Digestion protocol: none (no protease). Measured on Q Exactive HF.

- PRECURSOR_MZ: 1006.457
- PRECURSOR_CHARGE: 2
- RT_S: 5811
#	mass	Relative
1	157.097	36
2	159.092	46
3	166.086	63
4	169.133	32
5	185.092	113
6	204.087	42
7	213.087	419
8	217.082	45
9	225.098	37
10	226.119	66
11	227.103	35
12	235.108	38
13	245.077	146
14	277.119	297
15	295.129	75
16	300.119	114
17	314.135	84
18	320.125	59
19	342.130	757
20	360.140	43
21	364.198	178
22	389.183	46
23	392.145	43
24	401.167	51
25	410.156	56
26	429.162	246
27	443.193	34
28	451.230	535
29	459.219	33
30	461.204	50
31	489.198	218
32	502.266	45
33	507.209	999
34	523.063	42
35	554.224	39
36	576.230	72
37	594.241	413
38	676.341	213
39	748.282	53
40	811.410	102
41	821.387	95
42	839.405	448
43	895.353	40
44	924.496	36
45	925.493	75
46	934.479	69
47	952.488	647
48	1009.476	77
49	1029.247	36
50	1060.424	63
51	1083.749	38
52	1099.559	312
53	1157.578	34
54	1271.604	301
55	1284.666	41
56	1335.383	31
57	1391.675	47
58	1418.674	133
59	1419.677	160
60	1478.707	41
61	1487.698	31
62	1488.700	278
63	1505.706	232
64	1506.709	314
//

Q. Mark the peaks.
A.
166.09: y1 +F
295.13: y2 +E
410.16: y3 +D
507.21: y4 +P
594.24: y5 +S
1060.42: y9
364.20: b3 +(ac)-ALH
451.23: b4 +S
676.34: b6 +PQ
839.41: b7 +Y
952.49: b8 +I
1099.56: b9 +F
1271.60: b11 +GD
1418.67: b12 +F
1505.71: b13 +S
277.12: y2-H2O
392.15: y3-H2O
489.20: y4-H2O
576.23: y5-H2O
895.35: y8-H2O
821.39: b7-H2O
934.48: b8-H2O
1487.70: b13-H2O
811.41: a7
924.50: a8
157.10: SP-CO internal
185.09: SP internal
213.09: PD internal
217.08: DE-CO internal
225.10: HS internal
226.12: PQ internal
235.11: FS internal
245.08: DE internal
300.12: SPD internal
320.13: FGD internal
342.13: PDE internal
389.18: PQY internal
429.16: SPDE internal
502.27: PQYI internal
1419.68: b12 isotope
1506.71: b13 isotope

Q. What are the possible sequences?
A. (ac)-ALHSPQYIFGDFSPDEF
Match confidence: 99%